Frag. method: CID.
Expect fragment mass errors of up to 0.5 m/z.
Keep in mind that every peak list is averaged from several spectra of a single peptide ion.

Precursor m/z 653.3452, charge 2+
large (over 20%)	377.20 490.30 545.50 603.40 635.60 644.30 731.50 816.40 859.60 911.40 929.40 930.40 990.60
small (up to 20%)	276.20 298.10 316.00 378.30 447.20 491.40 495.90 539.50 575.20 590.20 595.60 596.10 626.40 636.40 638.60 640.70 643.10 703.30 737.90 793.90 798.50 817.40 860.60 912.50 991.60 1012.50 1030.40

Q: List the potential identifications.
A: DTVMQQLLTTR
Certainty: 0.99

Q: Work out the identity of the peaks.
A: 276.20 is y(2), 377.20 is y(3), 490.30 is y(4), 603.40 is y(5), 731.50 is y(6), 859.60 is y(7), 990.60 is y(8), 495.90 is y(8)^2, 545.50 is y(9)^2, 596.10 is y(10)^2, 447.20 is b(4), 575.20 is b(5), 703.30 is b(6), 816.40 is b(7), 929.40 is b(8), 1030.40 is b(9), 298.10 is b(3)-H2O, 911.40 is b(8)-H2O, 1012.50 is b(9)-H2O, 644.30 is p-H2O^2, 378.30 is y(3) iso1, 491.40 is y(4) iso1, 817.40 is b(7) iso1, 860.60 is y(7) iso1, 930.40 is b(8) iso1, 991.60 is y(8) iso1